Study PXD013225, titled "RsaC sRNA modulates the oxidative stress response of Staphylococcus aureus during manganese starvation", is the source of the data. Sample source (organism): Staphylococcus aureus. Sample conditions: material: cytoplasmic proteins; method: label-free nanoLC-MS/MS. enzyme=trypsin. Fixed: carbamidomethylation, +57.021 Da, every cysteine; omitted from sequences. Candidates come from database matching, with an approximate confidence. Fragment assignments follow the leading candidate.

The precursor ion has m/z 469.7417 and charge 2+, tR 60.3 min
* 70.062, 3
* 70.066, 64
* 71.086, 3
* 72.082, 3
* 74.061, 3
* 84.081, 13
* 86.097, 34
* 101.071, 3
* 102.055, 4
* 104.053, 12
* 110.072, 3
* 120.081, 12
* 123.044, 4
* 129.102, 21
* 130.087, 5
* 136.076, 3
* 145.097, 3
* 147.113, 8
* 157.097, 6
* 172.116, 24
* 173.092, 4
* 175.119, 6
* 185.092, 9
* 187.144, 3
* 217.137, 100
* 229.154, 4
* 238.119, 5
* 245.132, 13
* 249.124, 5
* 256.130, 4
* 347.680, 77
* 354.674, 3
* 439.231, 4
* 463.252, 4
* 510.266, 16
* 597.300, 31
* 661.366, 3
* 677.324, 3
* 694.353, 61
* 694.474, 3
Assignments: {"217.137": "a2", "347.680": "y6++", "70.066": "imm(P)", "694.353": "y6", "86.097": "imm(L/I)", "597.300": "y5", "510.266": "y4", "245.132": "b2", "104.053": "imm(M)", "185.092": "int(PS)", "175.119": "y1", "157.097": "int(PS-CO)", "238.119": "int(PSA-H2O)", "439.231": "y3", "256.130": "int(PSA)", "136.076": "imm(Y)", "677.324": "y6-NH3", "74.061": "imm(T)"}
Likeliest peptide: MIPSAYTR (prob. 99%)
Modifications: none | Calculated monoisotopic mass: 937.4691 Da | Matched intensity: 77% | Bonds covered: 5 of 7 | Precursor neutral mass: 937.469 Da | Order not fixed by the main ion series: M1-I2, Y6-T7